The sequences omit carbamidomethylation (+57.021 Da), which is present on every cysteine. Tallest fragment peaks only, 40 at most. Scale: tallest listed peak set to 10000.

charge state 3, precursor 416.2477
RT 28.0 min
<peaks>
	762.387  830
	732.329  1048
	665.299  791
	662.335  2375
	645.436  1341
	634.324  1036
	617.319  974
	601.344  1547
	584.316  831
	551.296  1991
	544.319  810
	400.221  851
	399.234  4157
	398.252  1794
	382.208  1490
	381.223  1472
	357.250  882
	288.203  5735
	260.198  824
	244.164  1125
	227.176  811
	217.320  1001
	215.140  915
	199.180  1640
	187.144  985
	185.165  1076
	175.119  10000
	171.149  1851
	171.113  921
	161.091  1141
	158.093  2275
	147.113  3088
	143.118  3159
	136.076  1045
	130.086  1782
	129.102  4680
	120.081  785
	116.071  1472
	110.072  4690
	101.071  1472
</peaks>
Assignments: [(147.113, "y1+"), (584.316, "y5+"), (129.102, "y1-H2O+"), (130.086, "y1-NH3+"), (171.149, "a2+"), (101.071, "Imm-Q"), (110.072, "Imm-H")]
Peptide: VVHTILHQTAK (confidence 60%)
Neutral mass: 1245.721 Da

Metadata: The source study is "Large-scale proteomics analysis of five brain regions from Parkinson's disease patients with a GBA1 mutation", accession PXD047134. The sample under study is from Homo sapiens. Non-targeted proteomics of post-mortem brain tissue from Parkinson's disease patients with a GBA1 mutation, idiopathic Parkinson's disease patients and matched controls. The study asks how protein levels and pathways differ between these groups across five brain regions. Peptides were produced with trypsin as the protease. MS instrument: Q Exactive HF | fragmentation: HCD.